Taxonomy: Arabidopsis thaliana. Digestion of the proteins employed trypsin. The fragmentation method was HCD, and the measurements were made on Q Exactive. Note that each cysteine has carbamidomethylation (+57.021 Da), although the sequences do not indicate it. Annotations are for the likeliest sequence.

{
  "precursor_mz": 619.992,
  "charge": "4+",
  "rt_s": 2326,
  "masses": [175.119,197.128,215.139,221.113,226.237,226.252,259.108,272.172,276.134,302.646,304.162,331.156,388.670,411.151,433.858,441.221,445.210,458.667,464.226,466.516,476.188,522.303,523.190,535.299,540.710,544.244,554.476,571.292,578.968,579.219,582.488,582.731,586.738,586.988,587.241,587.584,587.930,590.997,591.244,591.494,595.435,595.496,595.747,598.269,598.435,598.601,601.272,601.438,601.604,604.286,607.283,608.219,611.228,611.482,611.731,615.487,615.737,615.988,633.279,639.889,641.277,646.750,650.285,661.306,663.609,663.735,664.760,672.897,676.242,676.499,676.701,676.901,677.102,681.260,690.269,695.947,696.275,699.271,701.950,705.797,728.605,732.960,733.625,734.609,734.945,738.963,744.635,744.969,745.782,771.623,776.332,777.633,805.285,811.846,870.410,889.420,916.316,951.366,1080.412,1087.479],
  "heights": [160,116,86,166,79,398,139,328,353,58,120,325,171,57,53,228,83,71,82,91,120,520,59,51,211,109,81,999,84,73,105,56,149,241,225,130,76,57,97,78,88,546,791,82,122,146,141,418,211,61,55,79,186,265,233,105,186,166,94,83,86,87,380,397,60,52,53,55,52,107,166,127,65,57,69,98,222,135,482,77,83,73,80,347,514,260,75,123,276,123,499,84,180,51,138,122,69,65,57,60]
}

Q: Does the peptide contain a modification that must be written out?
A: Yes; phosphorylation on S12.

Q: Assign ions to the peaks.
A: 175.119 -> y1, 304.162 -> y2, 441.221 -> y3, 221.113 -> y3²⁺, 604.286 -> y4, 302.646 -> y4²⁺, 661.306 -> y5, 331.156 -> y5²⁺, 776.332 -> y6, 388.670 -> y6²⁺, 889.420 -> y7, 445.210 -> y7²⁺, 699.271 -> y11²⁺, 466.516 -> y11³⁺, 734.609 -> y18³⁺, 276.134 -> b2, 951.366 -> b8, 476.188 -> b8²⁺, 1080.412 -> b9, 540.710 -> b9²⁺, 646.750 -> b11²⁺, 1087.479 -> y9-H3PO4, 544.244 -> y9-H3PO4²⁺, 650.285 -> y11-H3PO4²⁺, 690.269 -> y11-H2O²⁺, 811.846 -> y14-H3PO4²⁺, 259.108 -> b2-NH3, 681.260 -> b12-H3PO4²⁺, 745.782 -> b13-H3PO4²⁺, 595.496 -> parent-H3PO4⁴⁺, 615.487 -> parent-H2O⁴⁺, 615.737 -> parent-NH3⁴⁺, 595.747 -> parent-H3PO4⁴⁺ M+1, 615.988 -> parent-NH3⁴⁺ M+1, 734.945 -> y18³⁺ M+1

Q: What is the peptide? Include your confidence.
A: FQDNDHGHEPDS(ph)ELDGYHER, high

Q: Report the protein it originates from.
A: LOW protein: zinc finger CCCH domain protein (MYN8.5, Q9LV05), residues 284 to 303; it is shared, with other genes numbering 3.

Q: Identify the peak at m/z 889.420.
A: The peak at m/z 889.420 belongs to y7, i.e. the last 7 residues (LDGYHER), charge 1+.